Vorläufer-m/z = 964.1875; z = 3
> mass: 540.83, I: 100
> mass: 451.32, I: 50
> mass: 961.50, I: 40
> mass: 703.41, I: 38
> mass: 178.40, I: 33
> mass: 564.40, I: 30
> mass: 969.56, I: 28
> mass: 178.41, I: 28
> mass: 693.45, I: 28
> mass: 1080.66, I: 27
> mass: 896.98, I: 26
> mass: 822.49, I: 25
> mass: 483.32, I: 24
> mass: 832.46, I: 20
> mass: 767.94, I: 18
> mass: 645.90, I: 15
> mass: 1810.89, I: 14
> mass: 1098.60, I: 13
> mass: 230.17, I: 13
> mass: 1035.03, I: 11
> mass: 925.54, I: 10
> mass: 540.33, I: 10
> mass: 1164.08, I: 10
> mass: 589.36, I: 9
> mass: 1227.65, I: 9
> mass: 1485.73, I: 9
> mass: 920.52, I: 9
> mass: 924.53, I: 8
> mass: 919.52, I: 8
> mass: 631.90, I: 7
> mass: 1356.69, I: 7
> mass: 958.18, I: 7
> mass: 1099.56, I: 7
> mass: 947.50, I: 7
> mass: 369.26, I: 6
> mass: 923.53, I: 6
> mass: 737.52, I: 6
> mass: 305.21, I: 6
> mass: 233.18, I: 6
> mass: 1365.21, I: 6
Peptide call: [+304.2071]-K[+304.2071]IDDPIDEEEEFEELK[+304.2071]
Estimated confidence: firm, 99%
Close rivals: nothing close
PTMs: a TMTpro tag on the N-terminus, a TMTpro tag on K1 and a TMTpro tag on K16; Elemental formula: C110[13C]21H207N21[15N]6O44; Precursor mass error: +3.1 ppm; Matched intensity: 80%; Backbone bonds with an ion: 14 of 15; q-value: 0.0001; Source protein: PH-interacting protein (PHIP, Q8WWQ0); Residues: 1745-1760; Protein's organism: Homo sapiens; Neutral mass: 2889.541 Da; Residues the ladder does not order: I2-D3
Annotated peaks: b4(2+) = 540.83 | y1 = 451.32 | b11(2+) = 961.50 | b7(2+) = 703.41 | y2 = 564.40 | y5 = 969.56 | y3 = 693.45 | b4 = 1080.66 | b10(2+) = 896.98 | y4 = 822.49 | b3(2+) = 483.32 | b9(2+) = 832.46 | b8(2+) = 767.94 | b6(2+) = 645.90 | y12 = 1810.89 | y6 = 1098.60 | b12(2+) = 1035.03 | b14(2+) = 1164.08 | b5(2+) = 589.36 | y7 = 1227.65 | y9 = 1485.73 | y8 = 1356.69 | precursor-18(3+) = 958.18 | b13(2+) = 1099.56 | b1(2+) = 369.26 | b1 = 737.52 | intact tag = 305.21

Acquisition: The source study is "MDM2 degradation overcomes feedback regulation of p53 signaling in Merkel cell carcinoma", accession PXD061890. Sampled organism(s): Homo sapiens. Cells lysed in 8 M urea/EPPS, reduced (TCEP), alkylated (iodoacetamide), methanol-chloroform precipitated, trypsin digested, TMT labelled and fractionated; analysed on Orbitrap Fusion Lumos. Digestion: trypsin. Which instrument and fragmentation? Orbitrap Fusion Lumos and HCD.